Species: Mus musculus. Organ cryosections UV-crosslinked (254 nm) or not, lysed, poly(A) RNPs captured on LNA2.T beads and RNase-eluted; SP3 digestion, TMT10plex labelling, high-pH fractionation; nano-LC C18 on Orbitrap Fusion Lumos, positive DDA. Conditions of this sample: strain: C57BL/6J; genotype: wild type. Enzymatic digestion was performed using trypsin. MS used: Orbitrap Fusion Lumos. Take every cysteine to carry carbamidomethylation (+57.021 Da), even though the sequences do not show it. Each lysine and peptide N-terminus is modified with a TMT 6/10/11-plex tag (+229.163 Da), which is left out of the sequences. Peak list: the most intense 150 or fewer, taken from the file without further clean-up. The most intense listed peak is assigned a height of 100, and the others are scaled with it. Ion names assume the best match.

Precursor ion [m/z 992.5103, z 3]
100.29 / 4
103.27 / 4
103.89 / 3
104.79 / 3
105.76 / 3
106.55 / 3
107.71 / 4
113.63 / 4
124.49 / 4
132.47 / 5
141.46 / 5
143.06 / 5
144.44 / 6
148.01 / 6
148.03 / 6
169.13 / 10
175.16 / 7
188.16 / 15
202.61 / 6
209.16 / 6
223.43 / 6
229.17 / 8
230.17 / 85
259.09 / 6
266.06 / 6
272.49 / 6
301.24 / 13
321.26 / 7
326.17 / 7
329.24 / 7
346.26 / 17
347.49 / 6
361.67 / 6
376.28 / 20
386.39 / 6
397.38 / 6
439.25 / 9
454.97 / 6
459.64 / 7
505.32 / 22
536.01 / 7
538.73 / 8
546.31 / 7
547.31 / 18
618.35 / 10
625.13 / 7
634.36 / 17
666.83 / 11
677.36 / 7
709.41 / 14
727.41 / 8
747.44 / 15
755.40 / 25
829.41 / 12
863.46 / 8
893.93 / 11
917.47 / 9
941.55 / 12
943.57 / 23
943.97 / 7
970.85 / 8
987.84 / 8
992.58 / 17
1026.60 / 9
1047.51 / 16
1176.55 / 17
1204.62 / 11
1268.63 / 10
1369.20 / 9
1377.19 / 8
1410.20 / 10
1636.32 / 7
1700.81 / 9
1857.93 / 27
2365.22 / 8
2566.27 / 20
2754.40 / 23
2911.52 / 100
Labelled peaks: 376.28: y1; 505.32: y2; 634.36: y3; 747.44: y4; 943.57: y6; 329.24: b1; 547.31: b2; 618.35: b3; 755.40: b4; 1047.51: b6; 1176.55: b7; 666.83: b8++; 829.41: b11++; 893.93: b12++; 1026.60: y7-CH4SO; 2365.22: y18-CH4SO; 301.24: a1; 727.41: a4; 326.17: internal PVE; 439.25: internal PVLE; 230.17: whole tag
Possible sequences: {"VW(diox)AHYEERPVEEVM(ox)PVLEEK": "90%"}
Mods: dioxidation on W2 and oxidation on M14 | Molecular formula: C128[13C]8H209N29[15N]2O41S | Matched intensity: 40% | Cleavages seen: 14 of 19 | Source protein: Staphylococcal nuclease domain-containing protein 1 (Snd1, Q78PY7) | Position in protein: 657-676 | Taxon: Mus musculus | Observed mass: 2974.509 Da | Order not shown by the fragments: Y5-E6, P9-E11, V13-M14, P15-V16